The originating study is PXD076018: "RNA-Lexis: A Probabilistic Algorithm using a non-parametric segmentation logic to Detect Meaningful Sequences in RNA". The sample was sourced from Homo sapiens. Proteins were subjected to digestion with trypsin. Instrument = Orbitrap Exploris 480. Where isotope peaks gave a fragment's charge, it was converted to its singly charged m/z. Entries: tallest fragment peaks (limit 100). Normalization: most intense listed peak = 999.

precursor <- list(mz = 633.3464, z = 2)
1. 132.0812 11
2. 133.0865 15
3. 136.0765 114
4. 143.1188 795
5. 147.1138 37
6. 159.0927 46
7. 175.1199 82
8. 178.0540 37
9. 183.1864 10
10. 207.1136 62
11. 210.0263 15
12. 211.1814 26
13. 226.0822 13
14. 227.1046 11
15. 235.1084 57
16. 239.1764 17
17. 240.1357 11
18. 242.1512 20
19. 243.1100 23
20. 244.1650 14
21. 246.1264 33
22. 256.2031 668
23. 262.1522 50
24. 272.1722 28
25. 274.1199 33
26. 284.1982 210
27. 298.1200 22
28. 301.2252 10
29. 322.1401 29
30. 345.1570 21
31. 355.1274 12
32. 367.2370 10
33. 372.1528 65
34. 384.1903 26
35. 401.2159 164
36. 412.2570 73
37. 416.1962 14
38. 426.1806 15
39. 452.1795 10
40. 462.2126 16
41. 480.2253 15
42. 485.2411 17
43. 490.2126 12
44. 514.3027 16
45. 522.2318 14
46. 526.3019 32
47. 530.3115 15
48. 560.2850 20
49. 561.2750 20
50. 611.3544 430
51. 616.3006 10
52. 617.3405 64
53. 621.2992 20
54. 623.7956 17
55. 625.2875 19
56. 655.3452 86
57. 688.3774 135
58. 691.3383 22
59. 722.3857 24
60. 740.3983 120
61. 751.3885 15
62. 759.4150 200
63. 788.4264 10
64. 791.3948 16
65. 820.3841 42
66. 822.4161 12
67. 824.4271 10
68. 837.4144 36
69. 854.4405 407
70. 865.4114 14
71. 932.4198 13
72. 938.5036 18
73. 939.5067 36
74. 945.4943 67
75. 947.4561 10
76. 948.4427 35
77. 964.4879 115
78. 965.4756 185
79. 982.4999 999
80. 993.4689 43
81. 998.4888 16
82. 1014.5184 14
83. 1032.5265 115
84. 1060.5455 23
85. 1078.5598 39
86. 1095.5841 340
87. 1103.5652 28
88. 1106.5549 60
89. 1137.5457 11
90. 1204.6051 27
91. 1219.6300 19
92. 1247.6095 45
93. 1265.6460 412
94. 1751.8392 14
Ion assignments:
175.1199 y1 +R
401.2159 y3 +PE
514.3027 y4 +L
611.3544 y5 +P
740.3983 y6 +E
854.4405 y7 +N
982.4999 y8 +Q
1095.5841 y9 +L
284.1982 b2 +[+57.0215]-IL
412.2570 b3 +Q
526.3019 b4 +N
655.3452 b5 +E
384.1903 y3-NH3
722.3857 y6-H2O
837.4144 y7-NH3
964.4879 y8-H2O
965.4756 y8-NH3
1078.5598 y9-NH3
143.1188 a1
256.2031 a2
227.1046 internal EP
242.1512 internal LQ
243.1100 internal QN
372.1528 internal QNE
485.2411 internal LQNE
Best hit: [+57.0215]-ILQNEPLPER (prob. 85%)
Modifications: carbamidomethylation on the N-terminus
Precursor error: +0.5 ppm
Explained intensity: 67%
Source protein: Double-stranded RNA-binding protein Staufen homolog 1 (STAU1, O95793)
Protein positions: 159-168
Neutral mass: 1264.678 Da